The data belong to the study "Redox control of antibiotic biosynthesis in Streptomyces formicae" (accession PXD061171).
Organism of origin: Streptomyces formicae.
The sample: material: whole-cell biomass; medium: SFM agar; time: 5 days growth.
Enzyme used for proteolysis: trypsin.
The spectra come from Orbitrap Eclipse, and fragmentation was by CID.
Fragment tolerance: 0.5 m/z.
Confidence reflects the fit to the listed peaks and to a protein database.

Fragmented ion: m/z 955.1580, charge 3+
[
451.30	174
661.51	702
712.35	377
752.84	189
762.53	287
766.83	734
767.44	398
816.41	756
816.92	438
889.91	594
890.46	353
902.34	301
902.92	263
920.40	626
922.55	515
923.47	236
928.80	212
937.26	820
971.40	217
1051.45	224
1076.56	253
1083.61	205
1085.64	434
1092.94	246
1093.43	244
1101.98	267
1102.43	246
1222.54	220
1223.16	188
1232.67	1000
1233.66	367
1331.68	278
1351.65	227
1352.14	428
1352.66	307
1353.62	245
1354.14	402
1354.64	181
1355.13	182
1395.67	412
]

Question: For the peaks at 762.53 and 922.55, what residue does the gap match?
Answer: Gap 160.02: cysteine (C) with carbamidomethylation, residue mass 160.03.

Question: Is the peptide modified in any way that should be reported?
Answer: Modified: yes (a TMTpro tag on the N-terminus, carbamidomethylation on C16 and a TMTpro tag on K20).

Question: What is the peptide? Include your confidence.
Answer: (+304.21)-DYEPSGSVGQAHVFYC(+57.02)TPLK(+304.21) (very high, 99%)

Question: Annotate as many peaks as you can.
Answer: 451.30: y1 | 661.51: y3 | 712.35: b3 | 762.53: y4 | 766.83: b12^2 | 816.41: b13^2 | 889.91: b14^2 | 922.55: y5 | 923.47: y5 iso1 | 971.40: b15^2 | 1051.45: b16^2 | 1076.56: y17^2 | 1085.64: y6 | 1092.94: b17-H2O^2 | 1101.98: b17^2 | 1222.54: y19^2 | 1232.67: y7 | 1233.66: y7 iso1 | 1331.68: y8 | 1395.67: b11

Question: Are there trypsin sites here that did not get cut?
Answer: No.

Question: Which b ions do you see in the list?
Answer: b3, b11, b12, b13, b14, b15, b16 and b17.